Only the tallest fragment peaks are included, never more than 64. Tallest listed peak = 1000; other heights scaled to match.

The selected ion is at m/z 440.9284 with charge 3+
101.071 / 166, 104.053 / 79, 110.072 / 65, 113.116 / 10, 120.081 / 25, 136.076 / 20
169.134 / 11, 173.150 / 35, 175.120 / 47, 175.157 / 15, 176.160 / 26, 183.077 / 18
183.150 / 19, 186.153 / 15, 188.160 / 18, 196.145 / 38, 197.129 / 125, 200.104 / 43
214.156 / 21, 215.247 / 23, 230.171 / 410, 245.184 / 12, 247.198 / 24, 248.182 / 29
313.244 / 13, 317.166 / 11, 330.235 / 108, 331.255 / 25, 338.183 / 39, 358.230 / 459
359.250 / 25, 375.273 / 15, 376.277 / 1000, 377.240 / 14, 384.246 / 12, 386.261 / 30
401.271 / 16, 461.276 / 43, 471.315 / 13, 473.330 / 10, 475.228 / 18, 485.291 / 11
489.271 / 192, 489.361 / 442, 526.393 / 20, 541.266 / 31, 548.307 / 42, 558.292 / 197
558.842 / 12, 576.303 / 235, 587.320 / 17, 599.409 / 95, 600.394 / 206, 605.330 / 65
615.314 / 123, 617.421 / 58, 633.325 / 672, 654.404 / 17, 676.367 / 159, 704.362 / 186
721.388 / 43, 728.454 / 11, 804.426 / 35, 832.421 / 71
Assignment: (tmt)-QMSGAQIK(tmt) [99%]
Chemical formula: C51[13C]8H103N13[15N]2O16S
Monoisotopic mass: 1319.7637 Da
Precursor error: -0.3 ppm
Matched intensity: 84%
Bonds covered: 7 of 7
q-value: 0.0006
Precursor neutral mass: 1319.763 Da
Residues whose order the peaks leave open: none
Labelled peaks:
Q immonium: 101.071
M immonium: 104.053
internal-AQ: 200.104
tag ion: 230.171
y2(2+): 245.184
a1: 330.235
b1: 358.230
y1-NH3: 359.250
y1: 376.277
a2: 461.276
b2: 489.271
y2: 489.361
a3: 548.307
b3-H2O: 558.292
b3: 576.303
y3-H2O: 599.409
y3-NH3: 600.394
a4: 605.330
b4-H2O: 615.314
y3: 617.421
b4: 633.325
a5: 676.367
b5: 704.362
y5-NH3: 728.454
a6: 804.426
b6: 832.421

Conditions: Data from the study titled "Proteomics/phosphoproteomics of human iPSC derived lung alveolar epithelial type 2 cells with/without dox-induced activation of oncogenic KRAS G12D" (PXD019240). Organism: Homo sapiens. Experimental condition: strain: iPSC line with NKX2-1 GFP and SFTPC tdTomato reporters; material: iPSC-derived alveolar epithelial type 2 cells; genotype: doxycycline-inducible KRAS G12D in AAVS1; extract: whole proteome; tmt mix: doxycycline vs vehicle. The protein sample was treated with trypsin for digestion. Spectra were acquired on Q Exactive HF-X. These are deconvoluted peaks, so an ion of higher charge, the precursor included, can appear at its 1+ m/z.